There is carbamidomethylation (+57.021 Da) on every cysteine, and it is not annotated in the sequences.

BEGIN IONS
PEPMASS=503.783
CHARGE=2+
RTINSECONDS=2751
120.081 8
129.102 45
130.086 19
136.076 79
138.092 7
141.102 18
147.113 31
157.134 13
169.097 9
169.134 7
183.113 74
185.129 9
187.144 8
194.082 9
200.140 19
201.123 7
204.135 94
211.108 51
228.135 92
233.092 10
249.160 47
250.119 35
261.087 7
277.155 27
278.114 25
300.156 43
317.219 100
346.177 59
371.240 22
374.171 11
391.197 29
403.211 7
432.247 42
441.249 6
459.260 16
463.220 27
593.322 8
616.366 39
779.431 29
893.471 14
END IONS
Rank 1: LNYIADLGK
ID confidence: very high, 99%
Modifications: none; Elemental formula: C46H75N11O14; Share of listed intensity explained: 77%; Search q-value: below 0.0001; Neutral mass: 1005.551 Da
Assignments: 147.113 y1; 204.135 y2; 317.219 y3; 432.247 y4; 616.366 y6; 779.431 y7; 893.471 y8; 228.135 b2; 391.197 b3; 129.102 y1-H2O; 130.086 y1-NH3; 211.108 b2-NH3; 374.171 b3-NH3; 200.140 a2; 157.134 internal IA-CO; 185.129 internal IA; 249.160 internal YI-CO; 250.119 internal NY-CO; 277.155 internal YI; 278.114 internal NY; 300.156 internal IAD; 463.220 internal YIAD; 136.076 immonium Y

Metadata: Comparative genomics of bovine digital dermatitis treponemes, human treponemes and a bovine gastrointestinal treponeme, supported by shotgun proteomics of the sequenced strains grown in routine culture. Proteomes were used to confirm expression of genes unique to bovine strains, such as the phosphate utilisation cluster and the mannuronic acid sugar pathway. Sample conditions: material: cell pellet. Peptides were produced with trypsin as the protease. The mass spectrometer was Q Exactive.